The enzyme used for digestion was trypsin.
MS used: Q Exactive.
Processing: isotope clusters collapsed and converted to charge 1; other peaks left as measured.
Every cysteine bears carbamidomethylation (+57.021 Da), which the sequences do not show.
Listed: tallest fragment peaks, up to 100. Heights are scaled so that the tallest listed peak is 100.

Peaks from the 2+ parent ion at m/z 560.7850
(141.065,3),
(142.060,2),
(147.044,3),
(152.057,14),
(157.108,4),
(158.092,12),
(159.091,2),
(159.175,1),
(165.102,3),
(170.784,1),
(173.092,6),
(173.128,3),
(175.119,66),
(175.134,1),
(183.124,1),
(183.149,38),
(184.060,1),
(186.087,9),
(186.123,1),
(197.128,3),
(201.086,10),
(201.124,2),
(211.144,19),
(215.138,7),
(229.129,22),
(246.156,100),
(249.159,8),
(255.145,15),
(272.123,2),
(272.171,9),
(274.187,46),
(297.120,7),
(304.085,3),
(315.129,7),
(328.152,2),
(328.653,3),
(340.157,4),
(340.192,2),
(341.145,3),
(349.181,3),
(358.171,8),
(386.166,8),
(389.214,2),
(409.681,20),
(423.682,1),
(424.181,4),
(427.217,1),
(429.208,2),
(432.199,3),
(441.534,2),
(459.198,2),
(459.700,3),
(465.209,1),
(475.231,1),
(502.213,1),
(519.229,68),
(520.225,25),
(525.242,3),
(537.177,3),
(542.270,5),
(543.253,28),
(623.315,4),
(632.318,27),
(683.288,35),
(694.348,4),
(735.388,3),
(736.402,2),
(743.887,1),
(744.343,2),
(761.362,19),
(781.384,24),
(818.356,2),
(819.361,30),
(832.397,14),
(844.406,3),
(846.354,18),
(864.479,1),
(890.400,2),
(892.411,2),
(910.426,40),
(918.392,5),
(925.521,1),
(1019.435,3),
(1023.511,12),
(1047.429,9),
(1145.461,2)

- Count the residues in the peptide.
  10 residues in total.

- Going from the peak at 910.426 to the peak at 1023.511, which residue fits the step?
  Here the gap is 113.085, a match for leucine or isoleucine (L/I) with its residue mass of 113.084.

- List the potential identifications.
  PLESAYADVR [0.99]

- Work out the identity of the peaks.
  - 157.108: y1-H2O
- 158.092: y1-NH3
- 175.119: y1
- 183.149: a2
- 211.144: b2
- 274.187: y2
- 389.214: y3
- 427.217: b4
- 623.315: y5
- 694.348: y6
- 781.384: y7
- 892.411: y8-H2O
- 910.426: y8
- 1023.511: y9

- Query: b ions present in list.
  b2 and b4.

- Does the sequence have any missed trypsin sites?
  Zero missed sites.